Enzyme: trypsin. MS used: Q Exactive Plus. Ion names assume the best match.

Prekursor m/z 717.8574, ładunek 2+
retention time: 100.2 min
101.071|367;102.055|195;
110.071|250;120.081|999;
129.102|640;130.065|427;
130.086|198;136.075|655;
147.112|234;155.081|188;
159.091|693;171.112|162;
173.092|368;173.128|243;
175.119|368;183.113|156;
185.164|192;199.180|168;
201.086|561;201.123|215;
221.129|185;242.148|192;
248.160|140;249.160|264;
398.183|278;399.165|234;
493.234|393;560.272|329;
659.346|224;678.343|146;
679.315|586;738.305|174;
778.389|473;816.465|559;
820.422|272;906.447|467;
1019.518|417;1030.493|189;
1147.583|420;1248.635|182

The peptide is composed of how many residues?
12 amino acid residues.

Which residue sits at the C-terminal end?
The residue is arginine (R).

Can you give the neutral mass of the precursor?
1433.700 Da [(m/z − 1.00728) × 2].

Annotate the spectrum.
175.119 [y1], 493.234 [y5], 679.315 [y6], 778.389 [y7], 906.447 [y8], 1019.518 [y9], 1147.583 [y10], 1248.635 [y11], 398.183 [b3-H2O], 399.165 [b3-NH3], 101.071 [immonium Q], 159.091 [immonium W]

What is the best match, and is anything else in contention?
1) WTQLQVWSSGSR (99%)

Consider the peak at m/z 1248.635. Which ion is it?
For m/z 1248.635, the assignment is y11: the last 11 residues (TQLQVWSSGSR), charge 1+.

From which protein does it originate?
Protein IQ-DOMAIN 28 (IQD28, Q8GZ87), residues 228 to 239; it is shared, with other genes numbering 3.

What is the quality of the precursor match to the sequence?
The m/z calculates to 717.8599, so the error is -3.4 ppm.